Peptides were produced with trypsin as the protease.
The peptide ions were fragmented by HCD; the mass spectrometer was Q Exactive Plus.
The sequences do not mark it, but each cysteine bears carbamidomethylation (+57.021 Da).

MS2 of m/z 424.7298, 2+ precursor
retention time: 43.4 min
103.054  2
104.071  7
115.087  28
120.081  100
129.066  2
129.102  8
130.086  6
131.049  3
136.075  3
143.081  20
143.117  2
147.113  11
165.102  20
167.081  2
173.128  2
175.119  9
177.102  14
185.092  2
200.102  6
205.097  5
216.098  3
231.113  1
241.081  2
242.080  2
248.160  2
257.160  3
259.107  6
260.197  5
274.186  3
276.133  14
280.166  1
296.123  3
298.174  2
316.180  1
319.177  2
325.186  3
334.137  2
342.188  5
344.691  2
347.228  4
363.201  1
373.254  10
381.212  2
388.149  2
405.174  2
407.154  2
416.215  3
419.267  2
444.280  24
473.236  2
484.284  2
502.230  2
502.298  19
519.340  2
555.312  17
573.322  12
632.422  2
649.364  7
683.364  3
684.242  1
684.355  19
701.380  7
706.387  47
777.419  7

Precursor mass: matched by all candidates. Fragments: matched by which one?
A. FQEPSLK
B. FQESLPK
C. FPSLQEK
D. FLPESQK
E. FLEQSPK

Option A: FQEPSLK.

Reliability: 99%
Fragment assignments: 120.081 [immonium F], 129.102 [y1-18], 130.086 [y1-17], 147.113 [y1], 167.081 [PS-18 internal], 185.092 [PS internal], 259.107 [b2-17], 260.197 [y2], 276.133 [b2], 280.166 [PSL-18 internal], 298.174 [PSL internal], 342.188 [y6-18^2], 347.228 [y3], 388.149 [b3-17], 405.174 [b3], 416.215 [precursor-17^2], 444.280 [y4], 502.230 [b4], 555.312 [y5-18], 573.322 [y5], 683.364 [y6-18], 684.355 [y6-17], 701.380 [y6]